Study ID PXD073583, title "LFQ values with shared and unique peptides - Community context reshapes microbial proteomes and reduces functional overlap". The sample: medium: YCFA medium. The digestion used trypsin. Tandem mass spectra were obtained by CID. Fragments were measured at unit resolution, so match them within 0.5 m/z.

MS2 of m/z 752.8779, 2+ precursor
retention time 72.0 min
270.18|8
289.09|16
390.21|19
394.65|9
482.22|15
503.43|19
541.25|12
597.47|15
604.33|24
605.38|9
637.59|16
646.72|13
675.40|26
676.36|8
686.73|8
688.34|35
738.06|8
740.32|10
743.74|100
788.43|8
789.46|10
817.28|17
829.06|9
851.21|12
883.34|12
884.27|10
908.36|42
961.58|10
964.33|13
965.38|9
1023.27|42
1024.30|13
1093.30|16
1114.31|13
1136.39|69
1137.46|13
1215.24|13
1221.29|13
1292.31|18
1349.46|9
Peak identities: y5 541.25, y6 +F 688.34, y7 +Y 851.21, y8 +G 908.36, y9 +D 1023.27, y10 +L 1136.39, y12 +GV 1292.31, y12++ 646.72, b3 +LVG 270.18, b5 +VL 482.22, b6 +D 597.47, b8 +GY 817.28, b9 +F 964.33, b10 +E 1093.30, b11 +Q 1221.29, b13 +GA 1349.46, parent-H2O++ 743.74, b9 isotope 965.38, y9 isotope 1024.30, y10 isotope 1137.46
Assignment: LVGVLDGYFEQGAH 99%
Modified residues: none
Chemical formula: C69H101N17O21
Calculated mass: 1503.7358 Da
Cleavages seen: 11 of 13
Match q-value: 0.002
Source protein: Formate acetyltransferase (SAMN02745229_02783, A0A1M5ZWD1)
Residues: 693-706
Taxon: Butyrivibrio fibrisolvens
Neutral mass: 1503.741 Da